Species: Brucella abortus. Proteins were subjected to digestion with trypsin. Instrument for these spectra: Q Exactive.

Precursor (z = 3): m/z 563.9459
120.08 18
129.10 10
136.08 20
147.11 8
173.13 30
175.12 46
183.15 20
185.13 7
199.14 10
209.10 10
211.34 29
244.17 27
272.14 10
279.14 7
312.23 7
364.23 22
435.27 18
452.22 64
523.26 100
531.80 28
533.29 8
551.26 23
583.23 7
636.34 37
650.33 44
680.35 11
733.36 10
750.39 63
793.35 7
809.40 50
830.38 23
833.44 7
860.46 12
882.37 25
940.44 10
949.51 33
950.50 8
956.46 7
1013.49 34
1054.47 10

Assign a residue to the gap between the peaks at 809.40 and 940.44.
The residue mass of methionine (M) is 131.04, which matches the gap of 131.04.

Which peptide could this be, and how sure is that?
ILHAMNEMNLAYNR
Conf.: 99%

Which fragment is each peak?
mz,ion
175.12,y1 +R
452.22,y3 +YN
523.26,y4 +A
636.34,y5 +L
750.39,y6 +N
364.23,b3 +ILH
435.27,b4 +A
680.35,b6 +MN
809.40,b7 +E
940.44,b8 +M
1054.47,b9 +N
272.14,y2-NH3
733.36,y6-NH3
185.13,internal-LA
209.10,internal-HA
136.08,imm(Y)

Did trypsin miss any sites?
Zero missed sites.

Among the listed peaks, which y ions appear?
y1, y3, y4, y5 and y6.

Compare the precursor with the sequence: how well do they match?
The deviation from the calculated m/z of 563.9448 is +1.9 ppm.